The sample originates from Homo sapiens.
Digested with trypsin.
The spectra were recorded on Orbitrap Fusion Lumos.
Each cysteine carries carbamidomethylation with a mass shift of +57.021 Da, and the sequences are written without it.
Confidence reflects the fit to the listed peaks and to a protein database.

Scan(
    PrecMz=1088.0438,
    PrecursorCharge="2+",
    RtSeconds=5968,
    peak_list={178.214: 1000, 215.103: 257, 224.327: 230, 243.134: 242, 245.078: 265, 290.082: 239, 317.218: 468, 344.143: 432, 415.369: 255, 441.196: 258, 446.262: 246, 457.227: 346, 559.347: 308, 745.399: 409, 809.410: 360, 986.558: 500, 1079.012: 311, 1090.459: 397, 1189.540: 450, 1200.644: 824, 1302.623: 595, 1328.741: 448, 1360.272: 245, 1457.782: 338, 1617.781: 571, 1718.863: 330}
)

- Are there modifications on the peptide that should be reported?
  No modifications to list.

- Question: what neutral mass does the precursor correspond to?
  It comes to 2174.073 Da, via (m/z − 1.00728) × 2.

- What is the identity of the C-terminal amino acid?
  K, that is, lysine.

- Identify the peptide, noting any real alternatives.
    VDELTCEKDVLQGELEAVK (confident, 99%)

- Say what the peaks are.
  215.10 b2 | 243.13 internal-EL | 245.08 internal-DE | 290.08 internal-CE | 317.22 y3 | 344.14 b3 | 446.26 y4 | 457.23 b4 | 559.35 y5 | 745.40 y7 | 809.41 y14++ | 986.56 y9 | 1090.46 b9 | 1189.54 b10 | 1200.64 y11 | 1302.62 b11 | 1328.74 y12 | 1457.78 y13 | 1718.86 y15

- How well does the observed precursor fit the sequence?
  By calculation the m/z is 1088.0461, which means an error of -2.1 ppm.

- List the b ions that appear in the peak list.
  b2, b3, b4, b9, b10 and b11.